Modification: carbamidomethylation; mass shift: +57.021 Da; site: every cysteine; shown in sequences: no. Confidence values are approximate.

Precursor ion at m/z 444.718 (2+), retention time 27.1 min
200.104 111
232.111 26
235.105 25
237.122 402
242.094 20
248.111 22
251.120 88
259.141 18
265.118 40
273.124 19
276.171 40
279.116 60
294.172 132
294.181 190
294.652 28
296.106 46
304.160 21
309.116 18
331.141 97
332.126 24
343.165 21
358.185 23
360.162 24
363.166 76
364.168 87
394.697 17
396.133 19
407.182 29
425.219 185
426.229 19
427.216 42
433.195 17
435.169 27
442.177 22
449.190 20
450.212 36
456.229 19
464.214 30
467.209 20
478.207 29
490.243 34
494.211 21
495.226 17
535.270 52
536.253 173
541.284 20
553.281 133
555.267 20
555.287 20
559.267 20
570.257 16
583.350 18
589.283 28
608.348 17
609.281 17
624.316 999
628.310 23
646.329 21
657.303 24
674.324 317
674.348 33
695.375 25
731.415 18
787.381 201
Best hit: TYAQMFK - 99%
Elemental formula: C41H61N9O11S
Monoisotopic mass: 887.4211 Da
Bond coverage: 5 of 6
Species: Caulobacter vibrioides
Residues the ladder does not order: F6-K7
Peak labels:
294.181 y2
425.219 y3
553.281 y4
624.316 y5
787.381 y6
265.118 b2
464.214 b4
276.171 y2-H2O
535.270 y4-H2O
536.253 y4-NH3
237.122 a2
200.104 int AQ
235.105 int YA
251.120 int MF-CO
279.116 int MF
331.141 int AQM
363.166 int YAQ

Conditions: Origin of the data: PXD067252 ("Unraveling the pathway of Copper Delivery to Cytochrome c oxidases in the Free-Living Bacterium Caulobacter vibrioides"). The analysed material came from Caulobacter vibrioides NA1000. Experimental condition: strain: NA1000; material: whole cells. The proteins had been digested by trypsin. Instrument for these spectra: timsTOF Pro.